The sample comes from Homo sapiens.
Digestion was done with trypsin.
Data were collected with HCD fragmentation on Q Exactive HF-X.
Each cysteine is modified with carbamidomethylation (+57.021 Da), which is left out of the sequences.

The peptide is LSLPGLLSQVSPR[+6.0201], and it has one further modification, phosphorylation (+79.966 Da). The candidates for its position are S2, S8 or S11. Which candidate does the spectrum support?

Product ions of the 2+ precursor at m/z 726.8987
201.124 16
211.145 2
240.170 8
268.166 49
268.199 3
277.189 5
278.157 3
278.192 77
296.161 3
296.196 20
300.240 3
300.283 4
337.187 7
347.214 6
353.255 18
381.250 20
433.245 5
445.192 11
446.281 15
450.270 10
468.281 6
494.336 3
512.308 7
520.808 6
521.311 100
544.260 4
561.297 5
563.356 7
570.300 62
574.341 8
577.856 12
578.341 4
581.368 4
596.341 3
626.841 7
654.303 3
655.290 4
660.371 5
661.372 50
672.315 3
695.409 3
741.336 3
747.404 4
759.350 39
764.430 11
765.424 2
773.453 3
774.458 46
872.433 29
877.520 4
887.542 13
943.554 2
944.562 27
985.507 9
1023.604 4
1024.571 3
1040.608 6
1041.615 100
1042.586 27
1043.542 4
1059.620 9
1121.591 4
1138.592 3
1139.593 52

Ion(s) y3 at 445.192, y4 at 544.260 and y5 at 672.315: match for S11, no match for S8. The ion evidence from y10²⁺ at 570.300, y6 at 759.350 and y10 at 1139.593 matches a modified S11 and not a modification on S2. S11 is the modified position, so the peptide reads LSLPGLLSQVS[+79.9663]PR[+6.0201].

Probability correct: 99%
Peak assignments: 201.124 is b2, 211.145 is int LP, 268.166 is int LPG, 278.192 is y2, 296.196 is b3-H2O, 347.214 is y3-H3PO4, 381.250 is int LPGL, 445.192 is y3, 446.281 is y4-H3PO4, 450.270 is b5-H2O, 468.281 is b5, 521.311 is y10-H3PO4²⁺, 544.260 is y4, 561.297 is y10-H2O²⁺, 563.356 is b6-H2O, 570.300 is y10²⁺, 574.341 is y5-H3PO4, 577.856 is y11-H3PO4²⁺, 581.368 is b6, 596.341 is int PGLLSQ, 626.841 is y11²⁺, 654.303 is y5-H2O, 655.290 is y5-NH3, 661.372 is y6-H3PO4, 672.315 is y5, 741.336 is y6-H2O, 759.350 is y6, 774.458 is y7-H3PO4, 872.433 is y7, 887.542 is y8-H3PO4, 944.562 is y9-H3PO4, 1041.615 is y10-H3PO4, 1121.591 is y10-H2O, 1139.593 is y10